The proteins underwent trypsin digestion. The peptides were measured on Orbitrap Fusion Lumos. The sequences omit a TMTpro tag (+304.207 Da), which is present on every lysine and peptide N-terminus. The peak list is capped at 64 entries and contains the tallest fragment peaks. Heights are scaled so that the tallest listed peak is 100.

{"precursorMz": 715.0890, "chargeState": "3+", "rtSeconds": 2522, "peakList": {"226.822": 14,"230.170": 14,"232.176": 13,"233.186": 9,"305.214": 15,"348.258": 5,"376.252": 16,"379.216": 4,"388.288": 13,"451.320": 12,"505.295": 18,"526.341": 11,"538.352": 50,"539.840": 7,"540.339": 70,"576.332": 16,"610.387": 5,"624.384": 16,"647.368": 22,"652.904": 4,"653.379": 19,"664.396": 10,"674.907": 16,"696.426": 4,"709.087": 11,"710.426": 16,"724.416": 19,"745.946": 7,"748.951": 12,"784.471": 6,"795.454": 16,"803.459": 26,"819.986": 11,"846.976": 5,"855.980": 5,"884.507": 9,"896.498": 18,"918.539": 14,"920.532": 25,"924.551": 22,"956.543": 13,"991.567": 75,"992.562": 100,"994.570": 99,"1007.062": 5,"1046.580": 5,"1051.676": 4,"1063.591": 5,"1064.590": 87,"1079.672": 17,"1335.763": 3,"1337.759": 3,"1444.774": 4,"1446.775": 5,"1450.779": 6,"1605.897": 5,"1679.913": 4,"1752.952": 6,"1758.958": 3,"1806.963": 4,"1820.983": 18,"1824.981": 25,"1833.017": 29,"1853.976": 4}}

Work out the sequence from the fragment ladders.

Precursor neutral mass is 2142.245 Da (m/z 715.0890, charge state 3+).

y series | from C-terminus | start H2O + H+ (19.018):
y1 451.320: +432.302 = K(+304.21)
y2 538.352: +87.032 = S
y3 653.379: +115.027 = D
y4 724.416: +71.037 = A
y5 795.454: +71.038 = A
y6 896.498: +101.044 = T
y8 1064.590: +168.092 = a gap consistent with A + P
Beyond the last y ion, up to the whole peptide (MH+): 1078.66 = a gap, not read here

From a start of one proton (1.007), the b ions read from the N-terminal end:
b1 376.252: +375.245 = A with the terminal +304.21
b2 505.295: +129.043 = E
b3 576.332: +71.037 = A
b4 647.368: +71.036 = A
b5 1079.672: +432.304 = K(+304.21)
b 1605.897: +526.225 = a gap, not read here
Remainder from the last b ion to MH+ minus water: 519.34 = a gap consistent with K(+304.21) + S

Together the steps give AEAAK[168.092 Da]TAADSK, with each open stretch written as its mass.

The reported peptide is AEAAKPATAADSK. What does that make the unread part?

168.092 = PA (calculated 168.090)
Whole peptide: calculated 2142.247 Da, measured 2142.245.

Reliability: 99%
Annotation: whole tag (305.214), a1 (348.258), b1 (376.252), y1 (451.320), b2 (505.295), y2 (538.352), b5(2+) (540.339), b3 (576.332), b7(2+) (624.384), b4 (647.368), y3 (653.379), b8(2+) (674.907), p-H2O(3+) (709.087), b9(2+) (710.426), y4 (724.416), b10(2+) (745.946), y9(2+) (748.951), y10(2+) (784.471), y5 (795.454), b11(2+) (803.459), y11(2+) (819.986), b12(2+) (846.976), y12(2+) (884.507), y6 (896.498), y8-H2O (1046.580), a5 (1051.676), y8 (1064.590), b5 (1079.672), b11 (1605.897)